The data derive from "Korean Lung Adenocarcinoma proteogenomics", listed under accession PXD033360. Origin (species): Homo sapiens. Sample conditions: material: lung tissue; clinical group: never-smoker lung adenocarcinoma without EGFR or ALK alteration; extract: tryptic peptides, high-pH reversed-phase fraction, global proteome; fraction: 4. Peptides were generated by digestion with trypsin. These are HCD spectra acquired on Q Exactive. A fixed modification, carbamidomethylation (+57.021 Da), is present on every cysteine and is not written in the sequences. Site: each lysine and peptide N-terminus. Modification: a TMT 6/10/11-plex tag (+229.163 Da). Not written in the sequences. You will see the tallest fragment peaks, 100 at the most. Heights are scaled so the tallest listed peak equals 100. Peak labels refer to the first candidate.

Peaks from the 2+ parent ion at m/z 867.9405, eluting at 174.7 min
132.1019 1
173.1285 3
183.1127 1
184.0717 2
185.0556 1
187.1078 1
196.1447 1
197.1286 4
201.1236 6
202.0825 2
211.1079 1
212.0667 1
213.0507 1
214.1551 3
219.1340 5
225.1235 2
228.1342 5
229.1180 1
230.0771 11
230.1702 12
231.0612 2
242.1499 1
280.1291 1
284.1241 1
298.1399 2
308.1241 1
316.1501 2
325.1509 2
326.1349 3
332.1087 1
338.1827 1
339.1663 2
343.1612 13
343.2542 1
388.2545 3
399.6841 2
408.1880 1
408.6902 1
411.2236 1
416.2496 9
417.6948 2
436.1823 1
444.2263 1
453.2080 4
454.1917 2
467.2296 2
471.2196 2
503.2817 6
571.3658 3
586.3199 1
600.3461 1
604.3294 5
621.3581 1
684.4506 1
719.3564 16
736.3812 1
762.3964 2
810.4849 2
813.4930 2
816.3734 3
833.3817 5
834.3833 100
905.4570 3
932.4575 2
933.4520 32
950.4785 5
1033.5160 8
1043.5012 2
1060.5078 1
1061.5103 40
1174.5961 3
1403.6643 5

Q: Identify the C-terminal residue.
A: Leucine or isoleucine (L/I).

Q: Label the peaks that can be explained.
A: y1 = 132.10; y2-18 = 201.12; internal ND-28 = 202.08; internal QI-28 = 214.16; y2 = 219.13; internal VQ = 228.13; internal DI = 229.12; internal ND = 230.08; tag ion = 230.17; internal DD = 231.06; internal QI = 242.15; internal DIS-18 = 298.14; internal DIS = 316.15; internal TDD = 332.11; internal DVQ = 343.16; a1 = 388.25; b1 = 416.25; internal QIND = 471.22; b2 = 503.28; b3-18 = 586.32; b3 = 604.33; b4 = 719.36; b5-18 = 816.37; b5 = 834.38; a6 = 905.46; b6 = 933.45; a7 = 1033.52; b7-18 = 1043.50; b7 = 1061.51; b8 = 1174.60; b10 = 1403.66

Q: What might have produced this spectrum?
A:
1. WSTDDVQINDISL [0.99]

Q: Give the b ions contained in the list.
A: b1, b2, b3, b4, b5, b6, b7, b8 and b10.

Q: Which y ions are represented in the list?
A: y1 and y2.